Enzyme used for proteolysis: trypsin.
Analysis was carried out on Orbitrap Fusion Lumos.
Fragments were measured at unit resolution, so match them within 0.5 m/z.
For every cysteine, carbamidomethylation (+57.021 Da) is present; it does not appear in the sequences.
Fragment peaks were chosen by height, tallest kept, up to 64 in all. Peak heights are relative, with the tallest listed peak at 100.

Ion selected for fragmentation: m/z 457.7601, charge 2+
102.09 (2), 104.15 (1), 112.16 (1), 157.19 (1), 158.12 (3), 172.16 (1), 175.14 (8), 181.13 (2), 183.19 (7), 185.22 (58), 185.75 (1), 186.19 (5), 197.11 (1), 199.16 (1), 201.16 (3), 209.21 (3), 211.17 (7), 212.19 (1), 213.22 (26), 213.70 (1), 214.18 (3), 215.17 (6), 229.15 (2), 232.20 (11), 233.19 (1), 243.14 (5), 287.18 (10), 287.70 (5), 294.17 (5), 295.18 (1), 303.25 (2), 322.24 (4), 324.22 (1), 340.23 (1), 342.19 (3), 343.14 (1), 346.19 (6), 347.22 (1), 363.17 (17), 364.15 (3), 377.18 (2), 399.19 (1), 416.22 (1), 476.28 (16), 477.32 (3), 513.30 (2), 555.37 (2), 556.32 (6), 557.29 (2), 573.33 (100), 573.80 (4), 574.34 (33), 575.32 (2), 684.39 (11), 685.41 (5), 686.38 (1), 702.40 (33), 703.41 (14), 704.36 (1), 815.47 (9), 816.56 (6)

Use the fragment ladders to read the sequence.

Neutral precursor mass: 913.506 Da, from m/z 457.7601 at charge 2+.

The y ions, taken from the C-terminus, build up from water plus a proton (19.018):
y1 175.14: +156.12 = R
y2 232.20: +57.06 = G
y3 363.17: +130.97 = M
y4 476.28: +113.11 = L/I
y5 573.33: +97.05 = P
y6 702.40: +129.07 = E
y7 815.47: +113.07 = L/I
From the end of the y ladder to the whole peptide (MH+): 99.04 = V

The b-ion series, read from the N-terminus, with a start of 1.007 (one proton):
b2 213.22: +212.21 = a gap consistent with D + P, or L/I + V
b3 342.19: +128.97 = E

Assigned peptide VLEPLMGR, theoretical mass 913.506 Da. Caveat: nothing in these steps tells L from I.

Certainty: firm
Peak annotations: 573.33 [y5], 185.22 [a2], 702.40 [y6], 213.22 [b2], 363.17 [y3], 476.28 [y4], 703.41 [y6 M+1], 684.39 [y6-H2O], 232.20 [y2], 287.18 [y5 2+], 815.47 [y7], 175.14 [y1], 215.17 [y2-NH3], 556.32 [y5-NH3], 346.19 [y3-NH3], 816.56 [y7 M+1], 342.19 [b3], 364.15 [y3 M+1], 477.32 [y4 M+1], 158.12 [y1-NH3], 555.37 [y5-H2O], 557.29 [y5-NH3 M+1]